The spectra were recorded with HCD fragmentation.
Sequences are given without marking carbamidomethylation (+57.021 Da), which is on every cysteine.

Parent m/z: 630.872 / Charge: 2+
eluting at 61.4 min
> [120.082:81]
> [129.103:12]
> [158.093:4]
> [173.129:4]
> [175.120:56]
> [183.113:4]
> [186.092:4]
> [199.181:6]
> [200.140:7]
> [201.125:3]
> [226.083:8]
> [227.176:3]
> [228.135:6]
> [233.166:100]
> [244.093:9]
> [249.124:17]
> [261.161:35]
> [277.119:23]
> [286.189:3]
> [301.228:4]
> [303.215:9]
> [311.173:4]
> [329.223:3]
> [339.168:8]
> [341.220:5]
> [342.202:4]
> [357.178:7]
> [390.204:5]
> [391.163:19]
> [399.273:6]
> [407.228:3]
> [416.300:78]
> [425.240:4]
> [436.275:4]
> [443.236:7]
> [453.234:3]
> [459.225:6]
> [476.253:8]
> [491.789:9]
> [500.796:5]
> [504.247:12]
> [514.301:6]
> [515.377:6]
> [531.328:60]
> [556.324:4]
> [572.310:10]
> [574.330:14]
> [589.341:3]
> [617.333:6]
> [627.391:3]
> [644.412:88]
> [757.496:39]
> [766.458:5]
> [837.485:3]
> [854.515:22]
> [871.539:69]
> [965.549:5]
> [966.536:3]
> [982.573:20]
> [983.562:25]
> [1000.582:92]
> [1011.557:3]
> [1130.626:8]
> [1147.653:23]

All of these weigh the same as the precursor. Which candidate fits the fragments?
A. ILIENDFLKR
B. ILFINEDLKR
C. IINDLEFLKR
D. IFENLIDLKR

D.

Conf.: almost certain
Assigned peaks: 120.08 = imm. F | 158.09 = y1-NH3+ | 175.12 = y1+ | 199.18 = int(LI-CO) | 200.14 = int(NL-CO) | 226.08 = int(EN-H2O) | 227.18 = int(LI) | 228.14 = int(NL) | 233.17 = a2+ | 244.09 = int(EN) | 249.12 = int(FE-CO) | 261.16 = b2+ | 277.12 = int(FE) | 286.19 = y2-NH3+ | 303.22 = y2+ | 339.17 = int(ENL-H2O) | 341.22 = int(NLI) | 342.20 = int(LID) | 357.18 = int(ENL) | 390.20 = b3+ | 391.16 = int(FEN) | 399.27 = y3-NH3+ | 416.30 = y3+ | 436.28 = y7++ | 476.25 = a4+ | 491.79 = y8-H2O++ | 500.80 = y8++ | 504.25 = b4+ | 514.30 = y4-NH3+ | 531.33 = y4+ | 574.33 = y9++ | 589.34 = a5+ | 617.33 = b5+ | 627.39 = y5-NH3+ | 644.41 = y5+ | 757.50 = y6+ | 854.52 = y7-NH3+ | 871.54 = y7+ | 982.57 = y8-H2O+ | 983.56 = y8-NH3+ | 1000.58 = y8+ | 1130.63 = y9-NH3+ | 1147.65 = y9+